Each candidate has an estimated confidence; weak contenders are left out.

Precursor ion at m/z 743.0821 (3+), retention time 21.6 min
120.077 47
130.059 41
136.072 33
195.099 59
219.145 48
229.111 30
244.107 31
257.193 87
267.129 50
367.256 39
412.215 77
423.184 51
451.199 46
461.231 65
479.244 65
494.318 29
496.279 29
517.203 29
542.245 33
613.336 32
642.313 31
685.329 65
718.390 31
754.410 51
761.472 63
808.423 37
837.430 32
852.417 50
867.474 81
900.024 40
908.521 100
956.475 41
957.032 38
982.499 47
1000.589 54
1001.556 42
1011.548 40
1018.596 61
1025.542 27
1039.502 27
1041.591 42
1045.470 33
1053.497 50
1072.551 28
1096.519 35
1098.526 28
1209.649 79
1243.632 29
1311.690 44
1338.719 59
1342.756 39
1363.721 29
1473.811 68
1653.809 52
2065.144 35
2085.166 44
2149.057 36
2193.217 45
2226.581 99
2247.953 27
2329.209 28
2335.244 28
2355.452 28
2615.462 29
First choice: (+42.01)-ALKRIHKELNDLARDPPAQ [0.90]
Molecular formula: C97H163N31O29 | Error: +0.5 ppm | Share of listed intensity explained: 31% | Bond coverage: 8 of 18 | Taxon: Homo sapiens | Stretches of unproven order: A1-H6, K7-E8, A13-D15, P17-Q19
Peak identities: 412.215 is y4, 494.318 is b4-NH3, 754.410 is y7, 761.472 is b6, 867.474 is y8, 900.024 is b15-NH3^2, 908.521 is b15^2, 957.032 is b16^2, 982.499 is y9, 1000.589 is b8-H2O, 1001.556 is b8-NH3, 1018.596 is b8, 1096.519 is y10, 1209.649 is y11, 1342.756 is b11-H2O, 1473.811 is b12

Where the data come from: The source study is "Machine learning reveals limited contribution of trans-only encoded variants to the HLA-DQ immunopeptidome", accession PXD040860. The sample derives from Homo sapiens. There was no protease digestion in this experiment. These spectra were measured on TripleTOF 5600.